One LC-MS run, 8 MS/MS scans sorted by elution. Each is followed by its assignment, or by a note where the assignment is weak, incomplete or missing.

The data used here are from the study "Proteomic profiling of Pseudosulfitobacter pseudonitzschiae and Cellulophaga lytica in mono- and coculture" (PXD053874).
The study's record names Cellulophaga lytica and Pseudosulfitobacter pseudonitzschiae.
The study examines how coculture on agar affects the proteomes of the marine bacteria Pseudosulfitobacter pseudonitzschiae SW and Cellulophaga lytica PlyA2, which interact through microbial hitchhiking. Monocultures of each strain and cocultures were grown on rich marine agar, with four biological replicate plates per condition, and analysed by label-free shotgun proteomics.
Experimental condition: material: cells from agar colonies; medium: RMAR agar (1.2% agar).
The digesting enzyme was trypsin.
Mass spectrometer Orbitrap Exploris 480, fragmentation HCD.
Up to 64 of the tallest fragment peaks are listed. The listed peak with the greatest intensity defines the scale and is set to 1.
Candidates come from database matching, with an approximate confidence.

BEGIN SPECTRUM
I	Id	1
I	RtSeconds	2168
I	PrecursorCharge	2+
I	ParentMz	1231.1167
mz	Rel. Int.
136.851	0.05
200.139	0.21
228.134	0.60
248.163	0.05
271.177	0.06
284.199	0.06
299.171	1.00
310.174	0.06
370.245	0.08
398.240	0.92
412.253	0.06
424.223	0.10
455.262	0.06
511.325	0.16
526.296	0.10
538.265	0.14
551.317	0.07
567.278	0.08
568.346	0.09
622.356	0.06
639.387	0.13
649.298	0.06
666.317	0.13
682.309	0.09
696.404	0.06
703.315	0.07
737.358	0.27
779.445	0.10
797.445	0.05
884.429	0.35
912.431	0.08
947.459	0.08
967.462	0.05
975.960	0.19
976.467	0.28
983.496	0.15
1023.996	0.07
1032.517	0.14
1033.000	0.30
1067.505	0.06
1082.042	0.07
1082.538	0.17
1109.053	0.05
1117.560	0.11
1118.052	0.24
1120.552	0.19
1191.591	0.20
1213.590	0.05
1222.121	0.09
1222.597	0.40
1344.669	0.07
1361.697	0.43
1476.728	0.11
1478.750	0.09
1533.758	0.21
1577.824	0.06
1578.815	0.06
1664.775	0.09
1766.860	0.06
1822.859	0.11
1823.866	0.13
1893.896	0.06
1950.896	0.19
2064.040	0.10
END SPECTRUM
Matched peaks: 310.17 y(2), 424.22 y(3), 538.27 y(4), 666.32 y(5), 737.36 y(6), 884.43 y(7), 983.50 y(8), 1120.55 y(9), 1191.59 y(10), 1361.70 y(12), 1476.73 y(13), 1533.76 y(14), 1664.78 y(15), 1822.86 y(17), 1893.90 y(18), 947.46 y(18) 2+, 1950.90 y(19), 975.96 y(19) 2+, 1032.52 y(20) 2+, 1082.04 y(21) 2+, 1117.56 y(22) 2+, 228.13 b(2), 299.17 b(3), 398.24 b(4), 511.33 b(5), 568.35 b(6), 639.39 b(7), 696.40 b(8), 797.45 b(9), 1478.75 b(16), 1577.82 b(17), 649.30 y(5)-NH3, 1344.67 y(12)-NH3, 967.46 y(19)-NH3 2+, 1024.00 y(20)-NH3 2+, 1109.05 y(22)-NH3 2+, 551.32 b(6)-NH3, 622.36 b(7)-NH3, 779.45 b(9)-H2O, 1082.54 b(12)-H2O, 200.14 a(2), 271.18 a(3), 370.25 a(4), 1222.12 parent-H2O 2+, 1222.60 parent-NH3 2+, 284.20 internal-IAV, 976.47 y(19) 2+ isotope, 1118.05 y(22) 2+ isotope, 1578.82 b(17) isotope, 1823.87 y(17) isotope
Candidates, best first:
1) NIAVIGAGTMGN[+0.9840]GIAHVFAQNNYK | 99%
Modifications: deamidation on N12; Chemical formula: C108H169N31O33S; Precursor mass error: -1.3 ppm; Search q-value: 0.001; Order taken from the database: N1-I2, G13-I14, Y23-K24

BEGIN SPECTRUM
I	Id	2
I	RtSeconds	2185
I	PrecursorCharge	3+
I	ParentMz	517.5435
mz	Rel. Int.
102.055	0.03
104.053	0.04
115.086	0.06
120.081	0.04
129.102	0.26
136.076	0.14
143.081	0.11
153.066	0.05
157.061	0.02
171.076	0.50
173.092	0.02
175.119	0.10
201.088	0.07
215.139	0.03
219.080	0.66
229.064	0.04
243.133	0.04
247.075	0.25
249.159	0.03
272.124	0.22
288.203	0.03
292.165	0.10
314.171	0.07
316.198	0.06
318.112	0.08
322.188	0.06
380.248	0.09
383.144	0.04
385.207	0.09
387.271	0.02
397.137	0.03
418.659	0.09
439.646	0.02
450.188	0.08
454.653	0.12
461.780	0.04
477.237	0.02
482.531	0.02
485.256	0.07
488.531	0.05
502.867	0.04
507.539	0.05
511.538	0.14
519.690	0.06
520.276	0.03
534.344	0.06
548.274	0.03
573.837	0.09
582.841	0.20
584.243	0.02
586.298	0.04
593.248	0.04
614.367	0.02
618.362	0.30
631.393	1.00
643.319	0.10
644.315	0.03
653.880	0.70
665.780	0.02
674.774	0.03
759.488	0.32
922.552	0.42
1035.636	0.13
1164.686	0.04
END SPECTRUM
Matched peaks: 175.12 y(1), 322.19 y(2), 485.26 y(3), 586.30 y(4), 643.32 y(5), 593.25 y(9) 2+, 674.77 y(10) 2+, 450.19 y(10) 3+, 488.53 y(11) 3+, 454.65 y(7)-NH3 2+, 584.24 y(9)-H2O 2+, 665.78 y(10)-H2O 2+, 511.54 parent-H2O 3+, 120.08 imm. F, 136.08 imm. Y
Candidates, best first:
1) SDYFLEDGTYFR with a calcium ion in place of two protons (+37.947 Da); the site is not settled | 40%

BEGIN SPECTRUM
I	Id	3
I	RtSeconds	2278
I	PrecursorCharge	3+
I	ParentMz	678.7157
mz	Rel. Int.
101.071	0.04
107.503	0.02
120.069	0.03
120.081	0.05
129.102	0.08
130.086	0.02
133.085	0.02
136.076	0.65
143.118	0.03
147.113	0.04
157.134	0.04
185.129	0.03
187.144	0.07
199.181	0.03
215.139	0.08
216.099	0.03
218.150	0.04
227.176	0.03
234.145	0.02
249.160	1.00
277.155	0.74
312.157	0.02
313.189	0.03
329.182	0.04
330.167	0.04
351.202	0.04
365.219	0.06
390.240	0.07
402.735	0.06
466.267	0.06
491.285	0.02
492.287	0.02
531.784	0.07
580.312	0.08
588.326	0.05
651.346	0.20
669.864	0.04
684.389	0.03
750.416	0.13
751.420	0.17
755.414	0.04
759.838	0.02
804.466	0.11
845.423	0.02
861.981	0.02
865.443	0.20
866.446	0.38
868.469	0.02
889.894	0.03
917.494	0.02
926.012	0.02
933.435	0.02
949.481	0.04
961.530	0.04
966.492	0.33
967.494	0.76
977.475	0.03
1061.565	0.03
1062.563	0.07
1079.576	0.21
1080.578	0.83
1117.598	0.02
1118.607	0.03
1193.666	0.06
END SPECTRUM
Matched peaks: 147.11 y(1), 234.15 y(2), 804.47 y(7), 402.74 y(7) 2+, 185.13 b(2), 313.19 b(3), 466.27 b(8) 2+, 1117.60 b(10), 129.10 y(1)-H2O, 130.09 y(1)-NH3, 157.13 a(2), 101.07 imm. Q, 120.08 imm. F, 1118.61 b(10) isotope
Candidates, best first:
1) LAQIETFKEGIPFVNLSK | 65%

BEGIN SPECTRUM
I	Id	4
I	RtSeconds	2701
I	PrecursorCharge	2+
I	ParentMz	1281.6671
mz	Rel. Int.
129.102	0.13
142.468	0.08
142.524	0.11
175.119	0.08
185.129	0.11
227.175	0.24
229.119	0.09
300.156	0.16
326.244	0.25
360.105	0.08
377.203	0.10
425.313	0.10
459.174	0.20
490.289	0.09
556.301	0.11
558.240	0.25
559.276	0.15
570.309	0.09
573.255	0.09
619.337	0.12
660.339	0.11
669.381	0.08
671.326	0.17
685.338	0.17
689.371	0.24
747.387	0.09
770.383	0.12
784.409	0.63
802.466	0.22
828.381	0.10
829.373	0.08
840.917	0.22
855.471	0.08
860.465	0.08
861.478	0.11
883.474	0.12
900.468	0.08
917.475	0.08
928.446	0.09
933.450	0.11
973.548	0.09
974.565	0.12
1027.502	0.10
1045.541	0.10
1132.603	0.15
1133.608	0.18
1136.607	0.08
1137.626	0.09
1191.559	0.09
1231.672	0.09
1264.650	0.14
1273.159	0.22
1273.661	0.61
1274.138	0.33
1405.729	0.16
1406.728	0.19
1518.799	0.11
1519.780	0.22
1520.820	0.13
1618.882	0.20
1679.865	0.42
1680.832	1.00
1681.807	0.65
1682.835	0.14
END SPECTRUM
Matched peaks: 377.20 y(3), 490.29 y(4), 619.34 y(5), 747.39 y(6), 860.47 y(7), 973.55 y(8), 1136.61 y(9), 227.18 b(2), 326.24 b(3), 425.31 b(4), 669.38 b(6), 784.41 b(7), 883.47 b(8), 129.10 y(1)-H2O, 360.11 internal-DED, 459.17 internal-VDED
Candidates, best first:
1) LLVVDEDVPGGC[+71.0371]SAYLLQEITEK | 90%

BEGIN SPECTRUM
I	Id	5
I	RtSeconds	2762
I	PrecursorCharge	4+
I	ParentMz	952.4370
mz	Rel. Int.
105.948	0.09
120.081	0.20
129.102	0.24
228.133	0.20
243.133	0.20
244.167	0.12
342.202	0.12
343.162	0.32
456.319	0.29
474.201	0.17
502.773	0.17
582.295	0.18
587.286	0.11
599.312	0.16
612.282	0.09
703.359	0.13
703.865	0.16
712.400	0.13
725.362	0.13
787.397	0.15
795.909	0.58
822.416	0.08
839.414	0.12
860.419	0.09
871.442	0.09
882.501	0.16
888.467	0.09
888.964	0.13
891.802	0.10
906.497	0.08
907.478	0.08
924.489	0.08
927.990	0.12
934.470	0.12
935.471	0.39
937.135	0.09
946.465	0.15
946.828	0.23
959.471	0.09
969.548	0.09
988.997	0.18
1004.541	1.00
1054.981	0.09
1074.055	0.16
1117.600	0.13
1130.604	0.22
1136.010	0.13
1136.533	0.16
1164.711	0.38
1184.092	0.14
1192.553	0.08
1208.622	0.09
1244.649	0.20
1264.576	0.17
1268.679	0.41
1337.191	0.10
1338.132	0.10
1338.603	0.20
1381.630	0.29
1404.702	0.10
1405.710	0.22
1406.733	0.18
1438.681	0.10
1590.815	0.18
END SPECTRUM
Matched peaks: 244.17 y(2), 582.30 y(10) 2+, 1381.63 y(12), 1136.01 y(19) 2+, 1192.55 y(20) 2+, 1264.58 y(22) 2+, 1338.13 y(23) 2+, 228.13 b(2), 343.16 b(3), 129.10 y(1)-H2O, 120.08 imm. F
Candidates, best first:
1) INDVDFNNLSFGSIYMDHMLVCDYKNGAWEAPK | 90%

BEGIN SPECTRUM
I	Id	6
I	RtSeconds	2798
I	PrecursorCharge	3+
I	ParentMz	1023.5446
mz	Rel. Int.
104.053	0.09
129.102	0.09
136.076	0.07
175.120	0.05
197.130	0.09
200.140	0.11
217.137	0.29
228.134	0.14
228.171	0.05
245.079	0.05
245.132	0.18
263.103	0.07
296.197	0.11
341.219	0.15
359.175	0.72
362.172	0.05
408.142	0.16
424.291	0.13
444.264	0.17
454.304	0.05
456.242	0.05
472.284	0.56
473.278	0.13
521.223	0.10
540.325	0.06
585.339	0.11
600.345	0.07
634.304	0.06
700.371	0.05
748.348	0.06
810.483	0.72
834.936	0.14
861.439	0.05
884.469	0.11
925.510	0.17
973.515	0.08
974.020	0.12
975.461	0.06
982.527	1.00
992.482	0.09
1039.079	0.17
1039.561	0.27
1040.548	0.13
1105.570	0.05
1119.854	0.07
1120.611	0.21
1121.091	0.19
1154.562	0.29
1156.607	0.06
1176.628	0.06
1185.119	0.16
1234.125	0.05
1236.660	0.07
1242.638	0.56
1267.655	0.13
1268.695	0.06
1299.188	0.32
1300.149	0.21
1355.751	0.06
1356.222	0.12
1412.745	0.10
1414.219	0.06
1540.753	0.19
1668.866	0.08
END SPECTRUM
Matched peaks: 175.12 y(1), 472.28 y(4), 600.35 y(5), 810.48 y(7), 925.51 y(8), 1040.55 y(9), 1154.56 y(10), 1267.66 y(11), 1540.75 y(14), 1668.87 y(15), 834.94 y(15) 2+, 884.47 y(16) 2+, 982.53 y(18) 2+, 1039.08 y(19) 2+, 1120.61 y(20) 2+, 1185.12 y(21) 2+, 1242.64 y(22) 2+, 1412.75 y(25) 2+, 245.13 b(2), 359.18 b(3), 585.34 b(5), 700.37 b(6), 992.48 b(8), 1105.57 b(9), 1299.19 b(23) 2+, 228.13 y(4)-NH3 2+, 973.52 y(18)-H2O 2+, 974.02 y(18)-NH3 2+, 1176.63 y(21)-NH3 2+, 1234.13 y(22)-NH3 2+, 975.46 b(8)-NH3, 217.14 a(2), 197.13 internal-PV, 228.17 internal-VK, 245.08 internal-DE, 296.20 internal-PVV, 341.22 internal-LNL, 408.14 internal-DEY, 424.29 internal-PVVK, 454.30 internal-LNLL, 473.28 internal-YIPV, 521.22 internal-LDEY, 104.05 imm. M, 136.08 imm. Y
Candidates, best first:
1) MLNLLDEYIPVVKGSEINDDPLQPISR | 99%
Modifications: none; Chemical formula: C136H222N34O44S; Precursor mass error: +7.2 ppm; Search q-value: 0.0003; Order taken from the database: M1-L2, P10-V11, G14-E16, P21-L22, P24-S26

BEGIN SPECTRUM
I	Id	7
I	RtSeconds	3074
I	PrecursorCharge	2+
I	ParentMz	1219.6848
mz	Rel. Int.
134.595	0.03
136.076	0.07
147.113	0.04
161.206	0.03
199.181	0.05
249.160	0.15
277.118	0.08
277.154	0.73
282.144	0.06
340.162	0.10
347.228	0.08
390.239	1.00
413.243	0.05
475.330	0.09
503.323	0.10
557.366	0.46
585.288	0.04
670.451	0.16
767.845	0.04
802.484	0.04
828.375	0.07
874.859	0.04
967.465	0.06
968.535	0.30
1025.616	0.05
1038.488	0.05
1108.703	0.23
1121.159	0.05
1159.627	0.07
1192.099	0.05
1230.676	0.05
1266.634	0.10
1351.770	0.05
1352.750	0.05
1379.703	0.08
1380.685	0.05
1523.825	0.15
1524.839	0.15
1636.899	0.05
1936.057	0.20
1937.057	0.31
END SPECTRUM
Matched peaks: 147.11 y(1), 347.23 y(3), 557.37 y(5), 670.45 y(6), 1108.70 y(10), 1351.77 y(12), 1523.83 y(14), 1636.90 y(15), 1936.06 y(18), 968.54 y(18) 2+, 277.15 b(2), 390.24 b(3), 503.32 b(4), 802.48 b(7), 249.16 a(2), 475.33 a(4), 413.24 internal-IPTT, 585.29 internal-PTTLGD, 136.08 imm. Y, 1524.84 y(14) isotope, 1937.06 y(18) isotope
Candidates, best first:
1) IYLIPTTLGDNEPLEVLPISIK | 90%
Modifications: none; Chemical formula: C114H188N24O34; Precursor mass error: -6.9 ppm; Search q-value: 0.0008; Order taken from the database: I1-Y2, P5-T7, G9-D10, N11-E12, P13-V16, P18-I19, S20-I21

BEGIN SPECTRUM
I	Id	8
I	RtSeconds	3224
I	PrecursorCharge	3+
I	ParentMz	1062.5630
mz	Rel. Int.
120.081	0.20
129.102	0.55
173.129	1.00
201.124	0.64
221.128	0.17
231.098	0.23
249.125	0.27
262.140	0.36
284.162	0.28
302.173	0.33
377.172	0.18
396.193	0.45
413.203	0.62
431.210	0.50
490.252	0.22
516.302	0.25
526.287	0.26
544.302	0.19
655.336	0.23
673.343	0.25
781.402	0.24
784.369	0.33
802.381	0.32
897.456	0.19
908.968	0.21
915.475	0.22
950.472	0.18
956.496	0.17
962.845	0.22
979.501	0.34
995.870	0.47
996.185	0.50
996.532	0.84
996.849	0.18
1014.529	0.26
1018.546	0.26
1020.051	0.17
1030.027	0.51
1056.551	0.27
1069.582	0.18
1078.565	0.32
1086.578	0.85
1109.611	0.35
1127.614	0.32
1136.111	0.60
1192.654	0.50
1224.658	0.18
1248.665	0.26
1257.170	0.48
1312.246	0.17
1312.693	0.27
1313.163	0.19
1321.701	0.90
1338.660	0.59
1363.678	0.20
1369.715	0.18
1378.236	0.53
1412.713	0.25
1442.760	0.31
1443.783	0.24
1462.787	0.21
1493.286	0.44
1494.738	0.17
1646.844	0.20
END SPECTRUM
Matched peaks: 979.50 y(9), 490.25 y(9) 2+, 1078.57 y(10), 1248.67 y(12), 1363.68 y(13), 1462.79 y(14), 1069.58 b(11), 129.10 y(1)-H2O, 673.34 y(13)-H2O 2+, 526.29 b(11)-H2O 2+, 1056.55 parent-H2O 3+
Candidates, best first:
1) LGVTGDAVERAEALVNAGVDAVVIDTAHGHTK | 60%